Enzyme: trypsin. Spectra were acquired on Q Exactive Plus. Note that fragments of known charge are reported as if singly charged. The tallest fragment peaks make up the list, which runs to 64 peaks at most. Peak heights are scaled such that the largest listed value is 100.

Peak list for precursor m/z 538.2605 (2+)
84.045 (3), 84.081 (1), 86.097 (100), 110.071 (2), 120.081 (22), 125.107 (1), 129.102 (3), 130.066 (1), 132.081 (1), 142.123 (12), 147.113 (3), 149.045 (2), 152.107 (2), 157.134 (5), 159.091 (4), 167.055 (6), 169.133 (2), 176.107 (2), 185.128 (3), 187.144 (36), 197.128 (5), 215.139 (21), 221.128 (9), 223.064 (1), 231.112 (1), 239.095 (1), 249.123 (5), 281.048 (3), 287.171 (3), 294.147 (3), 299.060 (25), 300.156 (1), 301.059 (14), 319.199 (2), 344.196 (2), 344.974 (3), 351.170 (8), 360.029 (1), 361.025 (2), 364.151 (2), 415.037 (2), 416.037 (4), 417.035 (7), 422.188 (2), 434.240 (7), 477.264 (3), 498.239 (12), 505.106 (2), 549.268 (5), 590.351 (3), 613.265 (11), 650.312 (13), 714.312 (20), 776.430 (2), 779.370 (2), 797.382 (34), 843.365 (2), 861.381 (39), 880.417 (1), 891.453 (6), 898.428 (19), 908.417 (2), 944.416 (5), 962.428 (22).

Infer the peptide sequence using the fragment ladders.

With m/z 538.2605 and charge 2+, the precursor has a neutral mass of 1074.506 Da.

y ladder from the C-terminus, baseline water + proton = 19.018:
y1 147.113: +128.095 = K
y2 294.147: +147.034 = M(+15.99)
y3 351.170: +57.023 = G
y4 498.239: +147.069 = F
y5 613.265: +115.026 = D
y6 714.312: +101.047 = T
y7 861.381: +147.069 = F
y8 962.428: +101.047 = T
From the last y ion to the whole peptide (MH+): 113.09 = L/I

The peptide in the match is ITFTDFGM[Oxidation]K, at 1074.506 Da by calculation. These steps cannot tell L from I.

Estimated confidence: 99%
Annotated peaks: 84.08 [immonium K-NH3], 86.10 [immonium L/I], 120.08 [immonium F], 129.10 [y1-H2O+], 147.11 [y1+], 187.14 [a2+], 197.13 [b2-H2O+], 215.14 [b2+], 221.13 [int(TF-CO)], 231.11 [int(TF-H2O)], 249.12 [int(TF)], 287.17 [y3-CH4SO+], 294.15 [y2+], 344.20 [b3-H2O+], 351.17 [y3+], 364.15 [int(FTD)], 422.19 [y7-H2O++], 434.24 [y4-CH4SO+], 498.24 [y4+], 549.27 [y5-CH4SO+], 613.27 [y5+], 650.31 [y6-CH4SO+], 714.31 [y6+], 797.38 [y7-CH4SO+], 843.37 [y7-H2O+], 861.38 [y7+], 898.43 [y8-CH4SO+], 944.42 [y8-H2O+], 962.43 [y8+]